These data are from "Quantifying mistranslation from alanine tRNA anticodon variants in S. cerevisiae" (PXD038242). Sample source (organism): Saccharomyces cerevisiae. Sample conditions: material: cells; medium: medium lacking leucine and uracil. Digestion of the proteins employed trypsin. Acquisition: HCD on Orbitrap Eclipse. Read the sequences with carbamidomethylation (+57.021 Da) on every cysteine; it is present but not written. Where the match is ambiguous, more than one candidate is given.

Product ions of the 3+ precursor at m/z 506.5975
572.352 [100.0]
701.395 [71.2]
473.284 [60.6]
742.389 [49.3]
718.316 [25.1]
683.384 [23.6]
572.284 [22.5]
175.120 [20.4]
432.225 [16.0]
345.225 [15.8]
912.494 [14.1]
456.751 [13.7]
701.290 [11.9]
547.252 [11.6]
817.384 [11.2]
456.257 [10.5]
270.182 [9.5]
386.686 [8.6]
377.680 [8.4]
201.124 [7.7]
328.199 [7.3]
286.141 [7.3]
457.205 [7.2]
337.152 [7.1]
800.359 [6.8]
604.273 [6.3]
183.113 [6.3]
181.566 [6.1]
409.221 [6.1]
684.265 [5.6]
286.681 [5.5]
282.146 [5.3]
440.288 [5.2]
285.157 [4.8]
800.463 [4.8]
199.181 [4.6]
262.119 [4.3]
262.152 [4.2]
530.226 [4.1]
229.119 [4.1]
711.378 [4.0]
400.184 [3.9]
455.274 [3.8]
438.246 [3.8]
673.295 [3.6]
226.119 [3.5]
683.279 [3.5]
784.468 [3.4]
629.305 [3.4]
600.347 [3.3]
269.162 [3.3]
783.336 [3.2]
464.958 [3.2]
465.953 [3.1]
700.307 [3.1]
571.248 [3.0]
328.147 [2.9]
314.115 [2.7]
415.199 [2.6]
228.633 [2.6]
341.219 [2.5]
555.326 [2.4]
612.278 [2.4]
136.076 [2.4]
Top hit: FNK[+42.0106]DGNVEVQK[+42.0106]R (90%)
Modified residues: acetylation on K3 and acetylation on K11
Error: +4.8 ppm
Backbone bonds with an ion: 10 of 11
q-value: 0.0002
From protein: Glutathione reductase (GLR1, P41921)
Residues: 141-152
Species: Saccharomyces cerevisiae
Explained peaks:
175.12  y1 +R
345.23  y2 +K[+42.0106]
473.28  y3 +Q
572.35  y4 +V
286.68  y4²⁺
701.40  y5 +E
800.46  y6 +V
262.12  b2 +FN
432.23  b3 +K[+42.0106]
547.25  b4 +D
604.27  b5 +G
718.32  b6 +N
817.38  b7 +V
328.20  y2-NH3
455.27  y3-H2O
456.26  y3-NH3
228.63  y3-NH3²⁺
555.33  y4-NH3
683.38  y5-H2O
415.20  b3-NH3
530.23  b4-NH3
700.31  b6-H2O
701.29  b6-NH3
800.36  b7-NH3
201.12  internal VE-CO
229.12  internal VE
285.16  internal NK[+42.0106]
286.14  internal K[+42.0106]D
400.18  internal NK[+42.0106]D
457.21  internal NK[+42.0106]DG